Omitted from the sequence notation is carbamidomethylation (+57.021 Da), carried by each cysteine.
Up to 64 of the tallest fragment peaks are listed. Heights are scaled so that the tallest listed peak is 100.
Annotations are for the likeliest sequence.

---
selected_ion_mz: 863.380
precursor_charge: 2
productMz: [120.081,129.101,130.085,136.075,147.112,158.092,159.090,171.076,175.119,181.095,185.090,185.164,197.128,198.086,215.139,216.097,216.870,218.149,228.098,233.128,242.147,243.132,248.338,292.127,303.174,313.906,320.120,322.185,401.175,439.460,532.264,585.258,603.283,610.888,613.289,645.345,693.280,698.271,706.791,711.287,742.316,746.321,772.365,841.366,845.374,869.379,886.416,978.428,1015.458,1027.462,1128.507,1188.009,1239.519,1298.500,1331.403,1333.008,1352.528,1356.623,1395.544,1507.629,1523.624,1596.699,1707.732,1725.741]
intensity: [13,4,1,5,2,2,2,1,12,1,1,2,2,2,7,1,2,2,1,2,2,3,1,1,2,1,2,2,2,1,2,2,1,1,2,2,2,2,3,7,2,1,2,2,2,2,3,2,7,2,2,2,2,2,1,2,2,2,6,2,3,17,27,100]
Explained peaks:
175.119  y1 +R
772.365  y5
886.416  y6 +N
1015.458  y7 +E
706.791  y10^2+ +PYD(na)
742.316  y11^2+ +A
1596.699  y12 +L
243.132  b2 +EL
711.287  b6
158.092  y1-NH3
869.379  y6-NH3
1298.500  y9-NH3
1395.544  y10-NH3
698.271  y10-NH3^2+
693.280  b6-H2O
215.139  a2
1725.741  precursor
120.081  F immonium
136.075  Y immonium
159.090  W immonium
Assignment: ELAPYDENWFYTR with a sodium ion in place of a proton (+21.982 Da) (unlocalised) [probable]
Precursor neutral mass: 1724.745 Da

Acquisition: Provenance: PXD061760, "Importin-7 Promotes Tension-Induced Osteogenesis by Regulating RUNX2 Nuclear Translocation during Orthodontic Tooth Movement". This sample is of Rattus norvegicus origin. Experimental condition: material: bone marrow mesenchymal stem cells (lysate); pull-down: anti-IPO7 antibody; extract: immunoprecipitate. Digestion: trypsin. Source instrument: Q Exactive. Note that fragments of known charge are reported as if singly charged.